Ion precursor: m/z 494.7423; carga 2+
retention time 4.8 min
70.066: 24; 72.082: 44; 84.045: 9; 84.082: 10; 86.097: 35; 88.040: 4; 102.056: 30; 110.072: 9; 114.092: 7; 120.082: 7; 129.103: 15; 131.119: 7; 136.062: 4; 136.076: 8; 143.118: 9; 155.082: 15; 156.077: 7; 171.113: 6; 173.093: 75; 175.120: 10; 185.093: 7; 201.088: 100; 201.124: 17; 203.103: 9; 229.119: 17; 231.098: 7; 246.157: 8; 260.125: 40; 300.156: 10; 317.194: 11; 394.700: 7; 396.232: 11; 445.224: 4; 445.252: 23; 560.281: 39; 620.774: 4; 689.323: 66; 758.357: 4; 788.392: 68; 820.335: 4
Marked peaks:
imm V: 72.08
imm E-H2O: 84.05
imm D: 88.04
imm E: 102.06
a2: 173.09
y1: 175.12
b2: 201.09
internal EV-CO: 201.12
internal EV: 229.12
y2: 246.16
b3: 300.16
y3: 317.19
y7^2: 394.70
y4: 445.25
y5: 560.28
y6: 689.32
y7: 788.39
Best hit: AEVEDQAAR
How sure: 0.99
Formula: C39H65N13O17
Theoretical neutral mass: 987.4621 Da
Mass error: +8.0 ppm
Matched intensity: 68%
Backbone bonds with an ion: 7 of 8
Protein's organism: Homo sapiens

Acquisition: Sample species: Homo sapiens. Recorded for this sample: strain: A549; material: cells; treatment: TNF-alpha; extract: TiO2 phosphopeptide enrichment. The fragments were produced by HCD.